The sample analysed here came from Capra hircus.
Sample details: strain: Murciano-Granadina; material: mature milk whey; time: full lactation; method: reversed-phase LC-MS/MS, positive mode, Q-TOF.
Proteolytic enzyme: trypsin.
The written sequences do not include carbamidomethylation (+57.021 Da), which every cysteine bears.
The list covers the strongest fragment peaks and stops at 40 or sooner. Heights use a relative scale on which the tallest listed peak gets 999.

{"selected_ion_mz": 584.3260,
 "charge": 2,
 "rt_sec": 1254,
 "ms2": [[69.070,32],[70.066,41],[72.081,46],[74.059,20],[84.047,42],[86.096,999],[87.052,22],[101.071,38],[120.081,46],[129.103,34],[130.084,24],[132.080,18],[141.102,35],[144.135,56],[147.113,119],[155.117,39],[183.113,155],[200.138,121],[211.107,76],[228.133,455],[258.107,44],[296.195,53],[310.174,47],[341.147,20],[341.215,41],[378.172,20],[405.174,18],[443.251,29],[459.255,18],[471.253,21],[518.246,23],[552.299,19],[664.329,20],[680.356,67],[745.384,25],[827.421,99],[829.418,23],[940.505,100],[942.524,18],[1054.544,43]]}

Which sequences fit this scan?
  INIFQEIYK - 0.99

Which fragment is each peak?
immonium L/I 86.096 | immonium Q 101.071 | immonium F 120.081 | y1-NH3 130.084 | y1 147.113 | a2 200.138 | b2-NH3 211.107 | b2 228.133 | QE internal 258.107 | y2 310.174 | b3 341.215 | FQE internal 405.174 | b4-NH3 471.253 | y4 552.299 | y5 680.356 | b6 745.384 | y6 827.421 | y7 940.505 | y8 1054.544

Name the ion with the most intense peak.
The ion at m/z 86.096 is immonium L/I, corresponding to the immonium ion of leucine or isoleucine.

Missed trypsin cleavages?
It has none.

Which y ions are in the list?
y1, y2, y4, y5, y6, y7 and y8.

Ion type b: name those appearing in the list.
b2, b3 and b6.